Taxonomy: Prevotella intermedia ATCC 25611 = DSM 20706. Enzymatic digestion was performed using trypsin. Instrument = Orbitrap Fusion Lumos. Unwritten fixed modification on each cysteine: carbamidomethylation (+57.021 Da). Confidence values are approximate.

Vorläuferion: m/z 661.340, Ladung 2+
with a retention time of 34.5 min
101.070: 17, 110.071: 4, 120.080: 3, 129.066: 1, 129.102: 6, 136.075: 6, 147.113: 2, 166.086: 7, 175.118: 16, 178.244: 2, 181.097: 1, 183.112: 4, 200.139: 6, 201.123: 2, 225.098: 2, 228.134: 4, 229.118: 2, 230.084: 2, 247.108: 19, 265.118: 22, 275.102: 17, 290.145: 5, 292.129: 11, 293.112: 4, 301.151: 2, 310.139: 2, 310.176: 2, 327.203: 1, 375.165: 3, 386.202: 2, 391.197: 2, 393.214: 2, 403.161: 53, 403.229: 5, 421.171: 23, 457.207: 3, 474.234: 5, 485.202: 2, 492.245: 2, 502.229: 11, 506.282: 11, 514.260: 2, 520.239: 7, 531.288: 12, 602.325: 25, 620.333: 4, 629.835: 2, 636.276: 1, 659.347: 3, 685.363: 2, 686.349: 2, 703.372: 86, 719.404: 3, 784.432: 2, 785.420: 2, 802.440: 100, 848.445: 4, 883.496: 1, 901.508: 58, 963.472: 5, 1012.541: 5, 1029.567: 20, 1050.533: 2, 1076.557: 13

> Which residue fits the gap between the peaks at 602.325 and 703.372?
Spacing 101.047 -> threonine (T), residue mass 101.048.

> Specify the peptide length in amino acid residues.
Residues: 11.

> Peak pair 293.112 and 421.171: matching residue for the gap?
The gap equals 128.059 and corresponds to glutamine (Q), which has a residue mass of 128.059.

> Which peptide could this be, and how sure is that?
EYQVVTAQLDR (confident)

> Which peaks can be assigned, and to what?
101.070: immonium Q, 136.075: immonium Y, 175.118: y1, 183.112: internal VT-H2O, 200.139: internal QV-CO, 201.123: internal VT, 228.134: internal QV, 229.118: internal LD, 265.118: a2, 275.102: b2-H2O, 290.145: y2, 292.129: internal YQ, 293.112: b2, 301.151: internal TAQ, 327.203: internal QVV, 386.202: y3-NH3, 391.197: internal YQV, 393.214: y7-NH3²⁺, 403.161: b3-H2O, 403.229: y3, 421.171: b3, 492.245: a4, 502.229: b4-H2O, 506.282: y9-H2O²⁺, 514.260: y4-NH3, 520.239: b4, 531.288: y4, 602.325: y5, 685.363: y6-H2O, 686.349: y6-NH3, 703.372: y6, 784.432: y7-H2O, 785.420: y7-NH3, 802.440: y7, 883.496: y8-H2O, 901.508: y8, 1012.541: y9-NH3, 1029.567: y9